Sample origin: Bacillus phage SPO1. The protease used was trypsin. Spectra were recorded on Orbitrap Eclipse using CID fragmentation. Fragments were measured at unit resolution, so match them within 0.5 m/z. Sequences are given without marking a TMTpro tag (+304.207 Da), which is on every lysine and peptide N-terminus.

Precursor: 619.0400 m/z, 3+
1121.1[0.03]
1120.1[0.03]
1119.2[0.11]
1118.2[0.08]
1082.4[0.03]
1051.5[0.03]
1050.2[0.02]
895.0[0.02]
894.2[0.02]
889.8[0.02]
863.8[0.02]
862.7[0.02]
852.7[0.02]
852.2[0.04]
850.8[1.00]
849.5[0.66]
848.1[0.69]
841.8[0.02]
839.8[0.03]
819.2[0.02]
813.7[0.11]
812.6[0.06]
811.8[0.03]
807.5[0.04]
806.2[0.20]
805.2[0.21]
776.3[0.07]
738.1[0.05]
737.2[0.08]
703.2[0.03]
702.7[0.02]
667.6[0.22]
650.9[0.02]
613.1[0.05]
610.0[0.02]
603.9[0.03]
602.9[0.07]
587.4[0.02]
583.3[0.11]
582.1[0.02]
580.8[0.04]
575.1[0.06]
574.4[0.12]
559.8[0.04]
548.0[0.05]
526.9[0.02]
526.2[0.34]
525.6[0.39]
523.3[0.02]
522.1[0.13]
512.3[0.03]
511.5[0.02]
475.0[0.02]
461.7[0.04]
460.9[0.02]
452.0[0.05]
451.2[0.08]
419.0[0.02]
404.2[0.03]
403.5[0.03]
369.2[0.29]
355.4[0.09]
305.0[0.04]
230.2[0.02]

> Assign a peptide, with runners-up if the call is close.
{"KPSEPGEAK": "99%"}

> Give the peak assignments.
369.2 → b1++
451.2 → y1
522.1 → y2
523.3 → y2 M+1
525.6 → b4++
559.8 → y8++
574.4 → b5++
667.6 → b7++
702.7 → b8++
737.2 → b1
738.1 → b1 M+1
805.2 → y5
1118.2 → y8

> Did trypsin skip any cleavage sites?
It has none.

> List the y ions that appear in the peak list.
y1, y2, y5 and y8.